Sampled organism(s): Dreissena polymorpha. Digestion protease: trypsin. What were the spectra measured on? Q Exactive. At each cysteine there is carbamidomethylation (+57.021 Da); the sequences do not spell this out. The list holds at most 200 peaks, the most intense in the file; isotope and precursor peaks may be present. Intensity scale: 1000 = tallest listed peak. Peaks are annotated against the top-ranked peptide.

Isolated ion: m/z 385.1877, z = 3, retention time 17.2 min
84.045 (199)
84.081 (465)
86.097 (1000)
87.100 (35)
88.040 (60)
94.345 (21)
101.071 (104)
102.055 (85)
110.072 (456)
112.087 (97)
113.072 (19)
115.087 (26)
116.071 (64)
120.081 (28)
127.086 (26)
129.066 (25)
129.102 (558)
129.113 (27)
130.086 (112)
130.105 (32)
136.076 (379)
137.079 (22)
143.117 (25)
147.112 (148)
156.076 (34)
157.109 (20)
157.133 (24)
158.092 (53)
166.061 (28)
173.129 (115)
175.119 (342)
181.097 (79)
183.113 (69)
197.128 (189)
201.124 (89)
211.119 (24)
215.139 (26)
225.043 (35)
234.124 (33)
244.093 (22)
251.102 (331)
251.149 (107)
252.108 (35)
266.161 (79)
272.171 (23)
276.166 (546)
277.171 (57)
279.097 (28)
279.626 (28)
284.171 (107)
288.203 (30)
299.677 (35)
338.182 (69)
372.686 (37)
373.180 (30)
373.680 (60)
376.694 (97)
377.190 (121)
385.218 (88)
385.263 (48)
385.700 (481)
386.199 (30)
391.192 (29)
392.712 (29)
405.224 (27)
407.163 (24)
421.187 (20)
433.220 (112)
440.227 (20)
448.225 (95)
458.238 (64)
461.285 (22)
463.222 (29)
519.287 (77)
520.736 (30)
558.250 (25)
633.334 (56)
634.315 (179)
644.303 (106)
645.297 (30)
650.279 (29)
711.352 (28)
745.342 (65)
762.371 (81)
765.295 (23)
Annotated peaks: 175.119 y1; 276.166 y2; 391.192 y3; 519.287 y4; 634.315 y5; 762.371 y6; 463.222 y7++; 520.736 y8++; 157.109 y1-H2O; 158.092 y1-NH3; 373.180 y3-H2O; 372.686 y6-H2O++; 201.124 a2; 84.045 imm Q-NH3; 84.081 imm K-NH3; 86.097 imm L/I; 88.040 imm D; 101.071 imm Q; 112.087 imm R-NH3; 129.113 imm R; 136.076 imm Y; 87.100 imm L/I M+1; 137.079 imm Y M+1; 277.171 y2 M+1
Candidates, best first:
#1 LDYQDKDTR (very high, 99%)
Modified residues: none
Chemical formula: C48H76N14O19
Error: +0.1 ppm
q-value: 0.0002
Protein match: alpha-mannosidase (DPMN_035724, A0A9D4M9P2)
Location: 514-522
Taxon: Dreissena polymorpha
Precursor neutral mass: 1152.541 Da
Order not fixed by the main ion series: none